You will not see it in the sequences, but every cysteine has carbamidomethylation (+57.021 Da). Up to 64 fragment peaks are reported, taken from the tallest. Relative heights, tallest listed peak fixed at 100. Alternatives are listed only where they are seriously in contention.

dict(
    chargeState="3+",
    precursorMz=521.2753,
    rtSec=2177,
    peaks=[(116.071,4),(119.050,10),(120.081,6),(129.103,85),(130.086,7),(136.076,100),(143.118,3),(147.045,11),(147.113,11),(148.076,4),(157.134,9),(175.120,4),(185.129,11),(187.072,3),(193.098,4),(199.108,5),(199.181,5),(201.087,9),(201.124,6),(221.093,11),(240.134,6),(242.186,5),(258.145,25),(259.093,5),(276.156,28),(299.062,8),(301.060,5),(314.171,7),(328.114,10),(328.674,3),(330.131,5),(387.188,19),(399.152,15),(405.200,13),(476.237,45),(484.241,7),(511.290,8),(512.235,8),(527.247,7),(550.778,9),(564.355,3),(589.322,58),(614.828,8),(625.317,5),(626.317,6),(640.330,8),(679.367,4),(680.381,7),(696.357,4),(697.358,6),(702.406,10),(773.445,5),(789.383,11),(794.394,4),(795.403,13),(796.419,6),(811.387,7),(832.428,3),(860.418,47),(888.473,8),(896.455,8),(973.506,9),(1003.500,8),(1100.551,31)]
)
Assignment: YGLKPN(deam)DAILAEEK
Conf.: confident, 99%
Modified residues: deamidation on N6
Precursor mass error: +0.3 ppm
Matched intensity: 79%
Cleavages seen: 12 of 13
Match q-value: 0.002
Source protein: adenosine kinase (FUG_LOCUS245057, A0A4U9ETQ3)
Position in protein: 112-125
Protein's organism: Gibberella zeae
Measured neutral mass: 1560.804 Da
Residues the ladder does not order: Y1-G2
Marked peaks: y1 (147.113), y2 (276.156), y3 (405.200), y4 (476.237), y5 (589.322), y6 (702.406), y7 (773.445), y8 (888.473), y9 (1003.500), y10 (1100.551), y10^2+ (550.778), y11^2+ (614.828), b2 (221.093), b7 (789.383), b8 (860.418), b9 (973.506), y1-H2O (129.103), y1-NH3 (130.086), y2-H2O (258.145), y3-H2O (387.188), b6-H2O^2+ (328.674), a2 (193.098), a8 (832.428), AI-CO internal (157.134), AI internal (185.129), DA internal (187.072), AE internal (201.087), LK internal (242.186), EE internal (259.093), LAE internal (314.171), PN(deam)D internal (328.114), AEE internal (330.131), PN(deam)DA internal (399.152), PN(deam)DAI internal (512.235), PN(deam)DAIL internal (625.317), imm. Y (136.076)

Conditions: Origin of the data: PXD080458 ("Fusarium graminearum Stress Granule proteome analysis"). Species of origin: Fusarium graminearum. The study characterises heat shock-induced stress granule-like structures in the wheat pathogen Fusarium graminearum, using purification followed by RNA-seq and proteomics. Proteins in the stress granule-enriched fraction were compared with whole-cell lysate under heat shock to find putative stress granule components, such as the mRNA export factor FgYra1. Sample conditions: extract: stress granule-enriched fraction. Digestion enzyme: trypsin. The experiment used Q Exactive as its mass spectrometer.